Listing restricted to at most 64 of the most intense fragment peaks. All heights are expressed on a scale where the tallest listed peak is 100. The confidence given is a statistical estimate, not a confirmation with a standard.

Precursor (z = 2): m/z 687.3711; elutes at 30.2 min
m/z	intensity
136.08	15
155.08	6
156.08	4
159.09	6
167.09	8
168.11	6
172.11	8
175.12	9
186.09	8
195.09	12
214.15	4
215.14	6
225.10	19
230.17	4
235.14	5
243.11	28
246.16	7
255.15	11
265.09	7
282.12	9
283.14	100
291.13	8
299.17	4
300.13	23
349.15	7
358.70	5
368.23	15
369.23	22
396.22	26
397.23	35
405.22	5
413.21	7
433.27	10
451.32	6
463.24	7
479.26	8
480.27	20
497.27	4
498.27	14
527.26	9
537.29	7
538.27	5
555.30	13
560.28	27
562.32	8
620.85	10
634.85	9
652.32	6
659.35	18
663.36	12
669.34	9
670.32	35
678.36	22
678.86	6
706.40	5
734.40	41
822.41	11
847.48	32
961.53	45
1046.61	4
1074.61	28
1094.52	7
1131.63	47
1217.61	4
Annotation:
ion	m/z
y_2 +HS	243.11
y_3 +G	300.13
y_4 +I	413.21
y_5 +N	527.26
b_1 +[TMTpro]-Q	433.27
b_2 +E	562.32
b_3 +T	663.36
b_4 +A	734.40
b_5 +I	847.48
b_6 +N	961.53
b_7 +I	1074.61
b_8 +G	1131.63
b_9++ +H	634.85
y_2-H2O	225.10
y_3-H2O	282.12
a_4	706.40
a_7	1046.61
p-H2O++	678.36
p-NH3++	678.86
int. AIN	299.17
Match: [TMTpro]-QETAINIGHS
Match confidence: high
Calculated mass: 1372.7271 Da; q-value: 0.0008; Neutral mass: 1372.728 Da; Cleavage: one end was not made by the enzyme; Order not shown by the fragments: none

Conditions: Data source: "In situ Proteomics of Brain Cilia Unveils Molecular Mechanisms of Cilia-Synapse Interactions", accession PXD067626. Species: Mus musculus. Digestion: trypsin. Fragmentation = HCD.